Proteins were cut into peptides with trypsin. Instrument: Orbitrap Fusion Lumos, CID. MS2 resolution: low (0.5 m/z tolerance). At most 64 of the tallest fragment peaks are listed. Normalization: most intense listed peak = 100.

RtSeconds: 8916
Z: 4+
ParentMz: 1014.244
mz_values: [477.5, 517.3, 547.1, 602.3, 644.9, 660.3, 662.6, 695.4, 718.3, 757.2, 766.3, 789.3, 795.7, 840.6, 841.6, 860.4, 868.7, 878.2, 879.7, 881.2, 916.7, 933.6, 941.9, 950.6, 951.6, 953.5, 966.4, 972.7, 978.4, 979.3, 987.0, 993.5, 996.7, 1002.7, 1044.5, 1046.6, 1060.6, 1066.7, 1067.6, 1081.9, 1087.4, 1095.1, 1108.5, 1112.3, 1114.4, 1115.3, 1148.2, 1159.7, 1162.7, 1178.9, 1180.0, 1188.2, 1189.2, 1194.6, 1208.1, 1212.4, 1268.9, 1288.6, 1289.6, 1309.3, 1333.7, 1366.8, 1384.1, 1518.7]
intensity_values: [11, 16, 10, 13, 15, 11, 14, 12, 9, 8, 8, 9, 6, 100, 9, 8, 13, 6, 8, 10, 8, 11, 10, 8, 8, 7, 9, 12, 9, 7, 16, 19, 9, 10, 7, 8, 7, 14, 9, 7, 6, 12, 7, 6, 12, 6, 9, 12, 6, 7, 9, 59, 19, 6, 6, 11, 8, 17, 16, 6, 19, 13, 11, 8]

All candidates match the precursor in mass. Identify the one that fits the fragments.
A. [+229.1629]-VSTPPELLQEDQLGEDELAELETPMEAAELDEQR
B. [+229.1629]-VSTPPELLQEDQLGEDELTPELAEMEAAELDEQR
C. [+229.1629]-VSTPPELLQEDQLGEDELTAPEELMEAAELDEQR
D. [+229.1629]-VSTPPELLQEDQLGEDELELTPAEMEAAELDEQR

Answer A: [+229.1629]-VSTPPELLQEDQLGEDELAELETPMEAAELDEQR. Matching b and y ions: 20 for A, 15 for B, 15 for C and 16 for D.

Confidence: 99%
Peak identities: y4 547.1; y5 660.3; y6 789.3; y7 860.4; y9 1060.6; y11 1288.6; y11(2+) 644.9; y12(2+) 695.4; y13 1518.7; y19(2+) 1095.1; y20(2+) 1159.7; y21(2+) 1188.2; b3 517.3; b7 953.5; b7(2+) 477.5; b8 1066.7; b9 1194.6; b15(2+) 933.6; b18(2+) 1112.3; b20(2+) 1212.4; b21(2+) 1268.9; y21-H2O(2+) 1178.9; b17-H2O(2+) 1046.6; b13(2+) or b6 840.6; b8 iso1 1067.6; y11 iso1 1289.6